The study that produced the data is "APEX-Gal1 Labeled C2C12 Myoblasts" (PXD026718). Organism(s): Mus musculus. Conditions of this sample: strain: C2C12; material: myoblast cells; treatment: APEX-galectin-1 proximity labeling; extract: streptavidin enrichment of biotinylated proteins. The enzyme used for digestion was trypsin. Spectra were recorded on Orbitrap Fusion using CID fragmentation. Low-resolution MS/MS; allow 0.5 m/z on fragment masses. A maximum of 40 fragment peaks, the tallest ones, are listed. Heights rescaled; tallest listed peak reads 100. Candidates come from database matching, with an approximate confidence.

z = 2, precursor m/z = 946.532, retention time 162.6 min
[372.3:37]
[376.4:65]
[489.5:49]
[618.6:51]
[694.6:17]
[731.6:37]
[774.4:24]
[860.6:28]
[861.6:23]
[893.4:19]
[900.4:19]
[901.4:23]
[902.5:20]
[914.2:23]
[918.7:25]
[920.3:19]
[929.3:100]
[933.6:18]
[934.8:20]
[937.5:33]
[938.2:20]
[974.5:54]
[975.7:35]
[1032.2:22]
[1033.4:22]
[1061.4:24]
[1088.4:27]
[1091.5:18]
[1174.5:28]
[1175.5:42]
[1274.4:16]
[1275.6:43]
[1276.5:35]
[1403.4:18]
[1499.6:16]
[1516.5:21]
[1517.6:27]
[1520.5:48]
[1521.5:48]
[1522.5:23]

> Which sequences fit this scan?
IDFAGLTSLNELEIK[TMT6plex]
Posterior probability: 99%

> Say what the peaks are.
y1 376.4, y6 974.5, y3 618.6, y2 489.5, y9 1275.6, y4 731.6, y6 M+1 975.7, y9 M+1 1276.5, parent-H2O 2+ 937.5, y5 860.6, b9 918.7, b9-H2O 900.4